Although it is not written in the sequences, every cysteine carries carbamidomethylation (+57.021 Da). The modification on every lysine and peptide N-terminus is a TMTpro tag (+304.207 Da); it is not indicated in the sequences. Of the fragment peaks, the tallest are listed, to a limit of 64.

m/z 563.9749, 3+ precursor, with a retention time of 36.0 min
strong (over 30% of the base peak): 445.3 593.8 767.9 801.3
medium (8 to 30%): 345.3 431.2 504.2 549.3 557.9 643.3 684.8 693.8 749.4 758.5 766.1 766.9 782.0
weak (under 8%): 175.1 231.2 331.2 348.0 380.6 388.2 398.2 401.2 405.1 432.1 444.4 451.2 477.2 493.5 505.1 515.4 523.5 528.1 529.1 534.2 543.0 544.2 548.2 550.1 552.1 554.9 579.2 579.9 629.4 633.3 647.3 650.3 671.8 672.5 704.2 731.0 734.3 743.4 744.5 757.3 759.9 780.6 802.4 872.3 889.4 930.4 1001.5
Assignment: RVEAEPAEVTER [0.99]
Formula: C65[13C]7H121N19[15N]2O25; Calculated monoisotopic mass: 1688.9018 Da; Share of listed intensity explained: 47%; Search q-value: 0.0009; Order taken from the database: R1-E3
Peak labels:
- 175.1: y1
- 405.1: y3
- 504.2: y4
- 633.3: y5
- 704.2: y6
- 801.3: y7
- 401.2: y7^2+
- 930.4: y8
- 1001.5: y9
- 345.3: b3^2+
- 889.4: b5
- 445.3: b5^2+
- 593.8: b8^2+
- 643.3: b9^2+
- 693.8: b10^2+
- 758.5: b11^2+
- 672.5: b3-NH3
- 743.4: b4-NH3
- 684.8: b10-H2O^2+
- 749.4: b11-H2O^2+
- 505.1: y4 isotope
- 802.4: y7 isotope

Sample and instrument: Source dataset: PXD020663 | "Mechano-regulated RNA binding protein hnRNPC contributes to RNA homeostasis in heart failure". The specimen is from Homo sapiens. Digestion of the proteins employed trypsin. Acquisition details: instrument Orbitrap Fusion Lumos, fragmentation CID. Fragment m/z values are accurate only to about 0.5.